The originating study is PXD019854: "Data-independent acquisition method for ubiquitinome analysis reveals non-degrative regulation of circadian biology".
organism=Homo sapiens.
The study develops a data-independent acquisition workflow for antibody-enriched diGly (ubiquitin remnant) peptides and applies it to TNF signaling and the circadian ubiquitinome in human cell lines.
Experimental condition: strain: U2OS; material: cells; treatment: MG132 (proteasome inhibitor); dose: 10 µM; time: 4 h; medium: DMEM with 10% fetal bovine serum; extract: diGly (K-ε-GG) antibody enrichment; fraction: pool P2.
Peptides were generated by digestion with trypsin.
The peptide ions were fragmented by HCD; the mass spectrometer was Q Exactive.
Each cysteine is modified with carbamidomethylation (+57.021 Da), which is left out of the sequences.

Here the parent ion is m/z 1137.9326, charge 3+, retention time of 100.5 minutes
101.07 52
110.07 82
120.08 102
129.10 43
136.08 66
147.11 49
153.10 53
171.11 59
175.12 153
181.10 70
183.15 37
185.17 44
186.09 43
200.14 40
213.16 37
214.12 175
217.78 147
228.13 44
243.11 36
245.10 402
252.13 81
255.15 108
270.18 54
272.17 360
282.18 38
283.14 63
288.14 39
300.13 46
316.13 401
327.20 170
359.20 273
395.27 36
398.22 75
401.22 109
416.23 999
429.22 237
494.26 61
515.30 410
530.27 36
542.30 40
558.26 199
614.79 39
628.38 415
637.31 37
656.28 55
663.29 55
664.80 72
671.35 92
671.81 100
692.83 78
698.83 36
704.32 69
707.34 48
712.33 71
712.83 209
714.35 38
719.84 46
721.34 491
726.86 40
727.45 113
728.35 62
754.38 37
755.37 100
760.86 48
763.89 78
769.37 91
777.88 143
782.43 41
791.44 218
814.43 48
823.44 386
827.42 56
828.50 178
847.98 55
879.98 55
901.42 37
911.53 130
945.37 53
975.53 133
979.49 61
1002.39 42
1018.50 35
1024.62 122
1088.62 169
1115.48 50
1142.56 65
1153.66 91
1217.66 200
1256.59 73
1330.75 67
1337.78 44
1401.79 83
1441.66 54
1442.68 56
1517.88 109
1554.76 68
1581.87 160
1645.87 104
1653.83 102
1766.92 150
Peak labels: y1 +R = 175.12 | y2 +P = 272.17 | y3 +S = 359.20 | y4 +G = 416.23 | y5 +V = 515.30 | y6 +L = 628.38 | y7 +V = 727.45 | y8 +T = 828.50 | y9 +M(ox) = 975.53 | y10 +L = 1088.62 | y11 +E = 1217.66 | y12 +L = 1330.75 | y13 +A = 1401.79 | y15 +PM(ox) = 1645.87 | y15 2+ = 823.44 | y16 2+ +L = 879.98 | b2 +VN = 214.12 | b3 +L = 327.20 | b9 = 979.49 | b10 +Y = 1142.56 | b11 +N = 1256.59 | b12 2+ +Q = 692.83 | b13 +G = 1441.66 | b13 2+ = 721.34 | b14 +L = 1554.76 | b14 2+ = 777.88 | b15 +V = 1653.83 | b15 2+ = 827.42 | b16 +L = 1766.92 | y2-NH3 = 255.15 | y4-H2O = 398.22 | y9-CH4SO = 911.53 | y10-CH4SO = 1024.62 | y11-CH4SO = 1153.66 | y13-CH4SO = 1337.78 | y15-CH4SO = 1581.87 | y15-CH4SO 2+ = 791.44 | y15-H2O 2+ = 814.43 | y16-CH4SO 2+ = 847.98 | b13-H2O 2+ = 712.33 | b13-NH3 2+ = 712.83 | b14-NH3 2+ = 769.37 | int. IG = 171.11 | int. LV-CO = 185.17 | int. QG = 186.09 | int. NL-CO = 200.14 | int. LV = 213.16 | int. NL = 228.13 | int. NQ = 243.11 | int. PM(ox) = 245.10 | int. GLV = 270.18 | int. NQG = 300.13 | int. PM(ox)A = 316.13 | int. LPM(ox)A = 429.22 | int. PM(ox)ALE = 558.26 | int. PM(ox)ALEL = 671.35 | Q immonium = 101.07 | H immonium = 110.07 | Y immonium = 136.08 | b13 M+1 = 1442.68
Suggested sequence: VNLIGEHTDYNQGLVLPM(ox)ALELM(ox)TVLVGSPR
Match probability: 99%
Mods: oxidation on M18 and oxidation on M23 | Theoretical neutral mass: 3410.7578 Da | Precursor error: +5.3 ppm | Bond coverage: 23 of 30 | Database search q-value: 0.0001 | From protein: Galactokinase (GALK1, P51570) | Stretches of unproven order: V1-N2, I4-D9, P17-M18